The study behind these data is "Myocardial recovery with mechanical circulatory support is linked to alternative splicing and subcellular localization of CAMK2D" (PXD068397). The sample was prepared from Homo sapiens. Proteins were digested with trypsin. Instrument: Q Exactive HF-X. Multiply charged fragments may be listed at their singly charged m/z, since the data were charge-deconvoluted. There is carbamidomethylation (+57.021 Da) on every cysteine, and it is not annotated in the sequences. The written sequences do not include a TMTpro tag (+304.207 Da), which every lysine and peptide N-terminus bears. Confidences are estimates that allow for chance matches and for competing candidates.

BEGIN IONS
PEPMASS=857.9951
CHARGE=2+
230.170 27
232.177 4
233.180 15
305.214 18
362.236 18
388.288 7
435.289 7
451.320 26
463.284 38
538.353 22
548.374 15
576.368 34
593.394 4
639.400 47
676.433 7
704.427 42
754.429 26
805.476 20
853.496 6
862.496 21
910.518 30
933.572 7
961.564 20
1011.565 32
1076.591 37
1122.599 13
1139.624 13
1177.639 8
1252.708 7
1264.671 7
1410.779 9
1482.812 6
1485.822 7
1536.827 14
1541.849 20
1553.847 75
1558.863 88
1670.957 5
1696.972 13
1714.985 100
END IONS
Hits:
1. GTIQTGVDTSK (confidence 0.99)
Modifications: only the fixed ones | Chemical formula: C61[13C]14H129N15[15N]4O25 | Calculated mass: 1713.9758 Da | Matched intensity: 68% | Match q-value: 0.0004 | Protein: Perilipin-4 (PLIN4, Q96Q06) | Order taken from the database: none
Ion assignments: 451.320 -> y1, 538.353 -> y2, 639.400 -> y3, 754.429 -> y4, 853.496 -> y5, 910.518 -> y6, 1011.565 -> y7, 1139.624 -> y8, 1252.708 -> y9, 362.236 -> b1, 463.284 -> b2, 576.368 -> b3, 704.427 -> b4, 805.476 -> b5, 862.496 -> b6, 961.564 -> b7, 1076.591 -> b8, 1177.639 -> b9, 1264.671 -> b10, 1122.599 -> y8-NH3, 435.289 -> a2, 548.374 -> a3, 676.433 -> a4, 933.572 -> a7, 1714.985 -> parent, 305.214 -> whole tag